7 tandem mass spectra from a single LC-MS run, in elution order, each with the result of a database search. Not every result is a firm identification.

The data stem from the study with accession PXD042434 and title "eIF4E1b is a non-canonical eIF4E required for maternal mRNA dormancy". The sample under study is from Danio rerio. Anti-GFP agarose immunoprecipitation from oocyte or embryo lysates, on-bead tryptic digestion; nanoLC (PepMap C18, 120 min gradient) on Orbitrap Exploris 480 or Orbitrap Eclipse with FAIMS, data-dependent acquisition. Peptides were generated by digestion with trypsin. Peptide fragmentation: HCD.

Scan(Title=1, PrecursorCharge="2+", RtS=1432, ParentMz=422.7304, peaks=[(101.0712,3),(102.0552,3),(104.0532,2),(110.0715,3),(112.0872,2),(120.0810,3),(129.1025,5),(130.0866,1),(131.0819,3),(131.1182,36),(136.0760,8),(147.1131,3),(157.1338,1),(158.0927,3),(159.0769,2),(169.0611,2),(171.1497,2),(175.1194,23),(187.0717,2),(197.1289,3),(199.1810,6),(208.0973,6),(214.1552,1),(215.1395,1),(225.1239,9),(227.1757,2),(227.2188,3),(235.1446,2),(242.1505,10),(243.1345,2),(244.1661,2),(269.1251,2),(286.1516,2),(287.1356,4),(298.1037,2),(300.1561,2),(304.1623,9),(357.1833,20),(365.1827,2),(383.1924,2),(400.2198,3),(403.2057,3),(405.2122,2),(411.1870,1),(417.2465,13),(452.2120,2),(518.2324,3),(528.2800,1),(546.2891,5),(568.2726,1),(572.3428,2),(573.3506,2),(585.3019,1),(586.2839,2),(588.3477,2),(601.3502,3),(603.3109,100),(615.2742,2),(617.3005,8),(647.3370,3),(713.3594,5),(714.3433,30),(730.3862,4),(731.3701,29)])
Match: LQGELER
Probability: 0.99
Peak labels:
101.0712,immonium Q
102.0552,immonium E
112.0872,immonium R-NH3
158.0927,y1-NH3
159.0769,int. GE-CO
169.0611,int. GE-H2O
175.1194,y1
187.0717,int. GE
214.1552,a2
215.1395,int. EL-CO
225.1239,b2-NH3
242.1505,b2
243.1345,int. EL
286.1516,y2-H2O
287.1356,y2-NH3
300.1561,int. GEL
304.1623,y2
357.1833,y6-H2O++
400.2198,y3-NH3
411.1870,b4-NH3
417.2465,y3
528.2800,y4-H2O
546.2891,y4
585.3019,y5-H2O
586.2839,y5-NH3
603.3109,y5
713.3594,y6-H2O
714.3433,y6-NH3
731.3701,y6

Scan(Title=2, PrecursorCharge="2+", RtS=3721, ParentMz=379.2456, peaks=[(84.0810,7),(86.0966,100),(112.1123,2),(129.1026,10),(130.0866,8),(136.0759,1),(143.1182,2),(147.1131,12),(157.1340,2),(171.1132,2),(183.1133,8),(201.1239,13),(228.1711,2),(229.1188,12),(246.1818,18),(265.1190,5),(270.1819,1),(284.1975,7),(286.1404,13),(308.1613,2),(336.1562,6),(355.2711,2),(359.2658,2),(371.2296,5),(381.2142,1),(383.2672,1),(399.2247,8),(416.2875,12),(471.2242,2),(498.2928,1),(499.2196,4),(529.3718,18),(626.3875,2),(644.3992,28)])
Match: LDLGIVK
Probability: 0.98
Peak labels:
84.0810,immonium K-NH3
86.0966,immonium L/I
129.1026,y1-H2O
130.0866,y1-NH3
143.1182,int. LG-CO
147.1131,y1
171.1132,int. LG
201.1239,a2
228.1711,y2-H2O
229.1188,b2
246.1818,y2
270.1819,int. GIV
284.1975,int. LGI
286.1404,int. DLG
359.2658,y3
371.2296,a4
381.2142,b4-H2O
383.2672,int. LGIV
399.2247,b4
416.2875,y4
529.3718,y5
626.3875,y6-H2O
644.3992,y6

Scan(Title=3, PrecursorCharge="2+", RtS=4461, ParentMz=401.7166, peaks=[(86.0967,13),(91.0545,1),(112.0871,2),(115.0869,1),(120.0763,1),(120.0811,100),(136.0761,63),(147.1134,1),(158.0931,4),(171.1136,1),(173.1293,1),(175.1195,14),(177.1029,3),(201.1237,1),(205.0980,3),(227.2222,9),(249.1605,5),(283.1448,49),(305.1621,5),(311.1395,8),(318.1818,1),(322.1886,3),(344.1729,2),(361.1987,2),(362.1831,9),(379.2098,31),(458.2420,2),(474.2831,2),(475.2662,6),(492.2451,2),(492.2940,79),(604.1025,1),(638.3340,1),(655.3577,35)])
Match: not identified

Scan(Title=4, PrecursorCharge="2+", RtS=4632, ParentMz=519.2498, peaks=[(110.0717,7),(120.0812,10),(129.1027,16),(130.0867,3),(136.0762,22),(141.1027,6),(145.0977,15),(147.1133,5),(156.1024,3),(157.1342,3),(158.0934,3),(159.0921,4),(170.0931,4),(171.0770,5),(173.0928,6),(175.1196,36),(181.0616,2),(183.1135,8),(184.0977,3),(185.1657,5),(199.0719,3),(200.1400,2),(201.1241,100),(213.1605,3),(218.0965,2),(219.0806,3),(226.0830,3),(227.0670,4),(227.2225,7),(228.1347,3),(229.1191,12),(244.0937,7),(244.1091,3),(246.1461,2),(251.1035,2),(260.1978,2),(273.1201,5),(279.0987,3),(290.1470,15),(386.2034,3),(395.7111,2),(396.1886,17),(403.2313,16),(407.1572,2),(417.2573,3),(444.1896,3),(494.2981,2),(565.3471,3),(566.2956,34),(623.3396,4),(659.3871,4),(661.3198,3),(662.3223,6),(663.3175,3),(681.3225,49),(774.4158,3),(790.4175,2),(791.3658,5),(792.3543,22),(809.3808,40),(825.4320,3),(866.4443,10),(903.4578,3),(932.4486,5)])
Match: DLQDYLDR
Probability: 0.98
Peak labels:
136.0762,immonium Y
158.0934,y1-NH3
175.1196,y1
201.1241,a2
229.1191,b2
244.0937,int. QD
251.1035,int. DY-CO
273.1201,y2-NH3
279.0987,int. DY
290.1470,y2
386.2034,y3-NH3
396.1886,y6-H2O++
403.2313,y3
407.1572,int. QDY
566.2956,y4
663.3175,y5-H2O
681.3225,y5
791.3658,y6-H2O
792.3543,y6-NH3
809.3808,y6

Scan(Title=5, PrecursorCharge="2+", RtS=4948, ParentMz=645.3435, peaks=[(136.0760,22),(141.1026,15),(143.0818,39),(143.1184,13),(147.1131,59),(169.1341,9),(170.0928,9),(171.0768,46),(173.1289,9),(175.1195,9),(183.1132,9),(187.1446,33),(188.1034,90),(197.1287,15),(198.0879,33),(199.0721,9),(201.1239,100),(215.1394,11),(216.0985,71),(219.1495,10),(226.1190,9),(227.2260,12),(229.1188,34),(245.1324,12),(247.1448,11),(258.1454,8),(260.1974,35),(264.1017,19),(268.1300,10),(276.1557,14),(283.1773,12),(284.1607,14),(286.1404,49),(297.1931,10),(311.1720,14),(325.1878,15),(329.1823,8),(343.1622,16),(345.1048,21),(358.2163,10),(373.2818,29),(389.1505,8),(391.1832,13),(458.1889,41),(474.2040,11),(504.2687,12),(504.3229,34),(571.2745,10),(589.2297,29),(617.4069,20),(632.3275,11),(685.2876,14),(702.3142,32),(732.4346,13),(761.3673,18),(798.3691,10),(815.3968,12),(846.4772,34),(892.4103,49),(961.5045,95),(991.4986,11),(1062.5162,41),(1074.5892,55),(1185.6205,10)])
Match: not identified

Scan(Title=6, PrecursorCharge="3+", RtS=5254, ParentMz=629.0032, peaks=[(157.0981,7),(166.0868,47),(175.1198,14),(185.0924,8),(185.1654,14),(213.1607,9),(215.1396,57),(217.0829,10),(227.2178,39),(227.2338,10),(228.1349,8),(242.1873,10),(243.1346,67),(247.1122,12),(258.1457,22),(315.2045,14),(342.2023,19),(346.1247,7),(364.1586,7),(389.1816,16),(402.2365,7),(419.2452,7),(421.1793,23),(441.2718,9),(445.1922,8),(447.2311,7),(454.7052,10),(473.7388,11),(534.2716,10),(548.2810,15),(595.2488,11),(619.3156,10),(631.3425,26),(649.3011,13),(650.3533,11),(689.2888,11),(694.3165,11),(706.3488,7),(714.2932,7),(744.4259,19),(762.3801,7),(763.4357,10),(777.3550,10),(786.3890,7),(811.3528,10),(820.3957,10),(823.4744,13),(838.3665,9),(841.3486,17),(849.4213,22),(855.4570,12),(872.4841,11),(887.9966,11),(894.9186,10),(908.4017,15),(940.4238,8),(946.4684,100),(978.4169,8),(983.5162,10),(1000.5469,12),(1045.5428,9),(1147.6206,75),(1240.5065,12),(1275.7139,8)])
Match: LEVVSEEVQQINQEIK
Probability: 0.99
Peak labels:
215.1396,a2
242.1873,y2-H2O
243.1346,b2
342.2023,b3
346.1247,int. SEE
441.2718,b4
445.1922,int. VSEE
631.3425,y5
744.4259,y6
786.3890,b7
855.4570,y7-NH3
872.4841,y7
983.5162,y8-NH3
1000.5469,y8

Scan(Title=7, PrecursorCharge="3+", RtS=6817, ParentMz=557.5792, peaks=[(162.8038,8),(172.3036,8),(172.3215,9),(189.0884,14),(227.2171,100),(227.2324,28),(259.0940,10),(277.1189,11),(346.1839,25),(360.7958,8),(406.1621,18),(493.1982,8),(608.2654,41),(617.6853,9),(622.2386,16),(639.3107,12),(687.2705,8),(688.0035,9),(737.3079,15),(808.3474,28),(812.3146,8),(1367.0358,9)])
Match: no peptide assigned